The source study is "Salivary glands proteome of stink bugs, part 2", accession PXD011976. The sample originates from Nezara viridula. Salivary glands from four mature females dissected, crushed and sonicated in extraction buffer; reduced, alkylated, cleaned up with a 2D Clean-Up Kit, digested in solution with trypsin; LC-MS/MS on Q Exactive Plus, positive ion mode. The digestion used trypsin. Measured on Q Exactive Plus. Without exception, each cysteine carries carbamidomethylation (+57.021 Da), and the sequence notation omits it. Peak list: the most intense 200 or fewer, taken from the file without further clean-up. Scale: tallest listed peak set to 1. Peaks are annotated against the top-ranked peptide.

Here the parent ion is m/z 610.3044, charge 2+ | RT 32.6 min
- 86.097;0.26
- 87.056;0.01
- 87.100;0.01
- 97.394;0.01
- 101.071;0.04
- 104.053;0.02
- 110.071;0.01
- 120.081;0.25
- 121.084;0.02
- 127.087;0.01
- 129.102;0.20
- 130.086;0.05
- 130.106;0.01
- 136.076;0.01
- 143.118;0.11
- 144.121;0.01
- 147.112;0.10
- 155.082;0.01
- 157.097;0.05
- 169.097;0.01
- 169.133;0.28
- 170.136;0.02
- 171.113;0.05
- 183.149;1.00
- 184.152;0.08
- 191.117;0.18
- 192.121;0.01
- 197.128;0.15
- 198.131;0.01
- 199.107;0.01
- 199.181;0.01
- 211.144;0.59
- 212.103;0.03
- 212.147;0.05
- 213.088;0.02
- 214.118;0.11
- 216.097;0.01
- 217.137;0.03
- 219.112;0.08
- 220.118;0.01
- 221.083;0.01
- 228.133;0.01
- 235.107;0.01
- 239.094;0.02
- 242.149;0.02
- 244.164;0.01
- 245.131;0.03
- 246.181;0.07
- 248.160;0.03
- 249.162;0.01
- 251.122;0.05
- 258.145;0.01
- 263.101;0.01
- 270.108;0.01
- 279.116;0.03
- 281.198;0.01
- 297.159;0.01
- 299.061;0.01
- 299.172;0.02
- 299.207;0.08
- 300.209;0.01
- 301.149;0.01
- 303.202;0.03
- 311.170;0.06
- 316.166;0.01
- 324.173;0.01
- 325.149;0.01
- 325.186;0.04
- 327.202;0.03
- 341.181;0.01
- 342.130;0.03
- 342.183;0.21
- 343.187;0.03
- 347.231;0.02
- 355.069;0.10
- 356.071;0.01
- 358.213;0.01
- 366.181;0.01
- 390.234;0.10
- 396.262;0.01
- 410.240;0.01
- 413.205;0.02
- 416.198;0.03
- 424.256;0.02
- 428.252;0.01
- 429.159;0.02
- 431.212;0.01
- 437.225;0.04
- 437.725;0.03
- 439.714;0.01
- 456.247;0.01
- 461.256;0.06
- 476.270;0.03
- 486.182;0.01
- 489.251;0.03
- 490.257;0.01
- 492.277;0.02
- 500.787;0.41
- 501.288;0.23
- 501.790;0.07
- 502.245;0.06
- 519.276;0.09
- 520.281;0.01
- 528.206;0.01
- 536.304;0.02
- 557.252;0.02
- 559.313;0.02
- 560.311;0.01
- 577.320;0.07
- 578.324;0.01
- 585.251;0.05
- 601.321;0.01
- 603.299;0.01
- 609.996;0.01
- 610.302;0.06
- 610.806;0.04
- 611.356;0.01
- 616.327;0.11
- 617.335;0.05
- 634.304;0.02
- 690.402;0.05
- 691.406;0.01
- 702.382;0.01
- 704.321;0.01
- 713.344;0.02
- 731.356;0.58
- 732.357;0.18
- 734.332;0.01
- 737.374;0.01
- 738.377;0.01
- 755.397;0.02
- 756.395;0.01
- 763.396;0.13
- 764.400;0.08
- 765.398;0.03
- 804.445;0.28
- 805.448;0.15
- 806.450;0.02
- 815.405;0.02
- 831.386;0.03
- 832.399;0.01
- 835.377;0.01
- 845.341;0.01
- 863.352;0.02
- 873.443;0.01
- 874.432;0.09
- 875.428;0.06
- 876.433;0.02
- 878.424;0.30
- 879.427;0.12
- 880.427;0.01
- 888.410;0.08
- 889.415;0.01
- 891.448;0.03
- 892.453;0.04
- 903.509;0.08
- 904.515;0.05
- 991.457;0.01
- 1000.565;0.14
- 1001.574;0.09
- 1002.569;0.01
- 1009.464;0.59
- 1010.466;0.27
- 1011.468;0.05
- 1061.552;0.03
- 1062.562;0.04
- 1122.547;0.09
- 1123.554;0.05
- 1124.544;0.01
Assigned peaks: [(86.10, "imm L/I"), (87.10, "imm L/I 13C"), (104.05, "imm M"), (120.08, "imm F"), (121.08, "imm F 13C"), (129.10, "y1-H2O"), (130.09, "y1-NH3"), (130.11, "y1-H2O 13C"), (147.11, "y1"), (157.10, "GV internal"), (183.15, "a2"), (184.15, "a2 13C"), (211.14, "b2"), (212.15, "b2 13C"), (213.09, "PD internal"), (217.14, "IM-CO internal"), (245.13, "IM internal"), (246.18, "y2"), (251.12, "MF-CO internal"), (279.12, "MF internal"), (303.20, "y3"), (324.17, "b3-H2O"), (342.13, "PDE internal"), (342.18, "b3"), (343.19, "b3 13C"), (366.18, "y7++"), (390.23, "y4"), (429.16, "PDES internal"), (439.71, "y8++"), (461.26, "a4"), (486.18, "PDESG internal"), (489.25, "b4"), (490.26, "b4 13C"), (502.25, "y5-NH3"), (519.28, "y5"), (520.28, "y5 13C"), (585.25, "PDESGV internal"), (610.30, "p++"), (610.81, "p++ 13C"), (634.30, "y6"), (713.34, "y7-H2O"), (731.36, "y7"), (732.36, "y7 13C"), (878.42, "y8"), (879.43, "y8 13C"), (880.43, "y8 13C2"), (991.46, "y9-H2O"), (1009.46, "y9"), (1010.47, "y9 13C"), (1011.47, "y9 13C2"), (1122.55, "y10"), (1123.55, "y10 13C")]
Proposed peptide: PIMFPDESGVK
Assignment confidence: very strong, 99%
Elemental formula: C55H86N12O17S
Calculated monoisotopic mass: 1218.5955 Da
Precursor error: -1.0 ppm
Intensity explained: 56%
Bonds covered: 10 of 10
Source protein: Ras GTPase-activating protein-binding protein 2 (NEZAVI_LOCUS15270, A0A9P0HTX2)